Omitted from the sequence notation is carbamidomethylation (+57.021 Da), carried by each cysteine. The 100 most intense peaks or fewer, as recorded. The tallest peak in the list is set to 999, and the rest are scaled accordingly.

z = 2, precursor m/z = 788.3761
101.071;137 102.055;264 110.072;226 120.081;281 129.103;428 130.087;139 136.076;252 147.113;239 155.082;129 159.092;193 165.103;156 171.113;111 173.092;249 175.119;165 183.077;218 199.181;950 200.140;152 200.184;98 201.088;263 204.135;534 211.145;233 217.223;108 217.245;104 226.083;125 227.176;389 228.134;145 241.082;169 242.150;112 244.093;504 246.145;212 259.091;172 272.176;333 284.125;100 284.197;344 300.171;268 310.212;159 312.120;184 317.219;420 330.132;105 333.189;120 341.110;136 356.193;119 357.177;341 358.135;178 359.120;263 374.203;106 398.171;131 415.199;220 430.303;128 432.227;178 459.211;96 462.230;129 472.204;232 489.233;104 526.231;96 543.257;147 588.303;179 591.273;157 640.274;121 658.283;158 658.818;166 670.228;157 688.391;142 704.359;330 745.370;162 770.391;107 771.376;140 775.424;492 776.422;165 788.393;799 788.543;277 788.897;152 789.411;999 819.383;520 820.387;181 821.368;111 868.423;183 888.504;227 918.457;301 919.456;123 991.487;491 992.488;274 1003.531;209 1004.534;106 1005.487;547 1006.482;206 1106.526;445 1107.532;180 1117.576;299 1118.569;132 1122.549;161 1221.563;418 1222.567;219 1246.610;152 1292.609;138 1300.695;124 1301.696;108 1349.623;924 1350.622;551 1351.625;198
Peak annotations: 204.135 y2; 775.424 y7; 129.103 y1-H2O; 317.219 y3; 1117.576 y10; 102.055 a1; 359.120 internal-END; 201.088 b2; 173.092 a2; 147.113 y1; 472.204 internal-ENDL; 888.504 y8; 183.077 b2-H2O; 1003.531 y9; 312.120 b3-H2O; 776.422 y7 13C; 670.228 b6-H2O; 1246.610 y11; 688.391 y6; 130.087 y1-NH3; 341.110 internal-END-H2O; 430.303 y4; 1004.534 y9 13C; 330.132 b3; 459.211 internal-LSEE
Proposed peptide: EAEENDLSEEILGK (confident)
Mods: none
Formula: C65H106N16O29
Monoisotopic mass: 1574.7312 Da
Error: +4.1 ppm
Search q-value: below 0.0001
From protein: Disks large-associated protein 2 (DLGAP2, Q9P1A6)
Residues: 891-904
Protein's organism: Homo sapiens
Observed mass: 1574.738 Da
Residues the ladder does not order: E1-A2
Probable co-eluting peptide: ILGADTSVDLEETGR (2+), giving 175.119 y1; 227.176 b2; 284.197 b3; 333.189 y3; 462.230 y4; 591.273 y5; 704.359 y6; 819.383 y7; 918.457 y8; 1005.487 y9; 1221.563 y11; 1349.623 y13

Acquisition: The sample comes from Homo sapiens. Recorded for this sample: material: brain tissue; clinical group: idiopathic Parkinson's disease. Digested with trypsin. Recorded with HCD fragmentation (instrument: Q Exactive HF).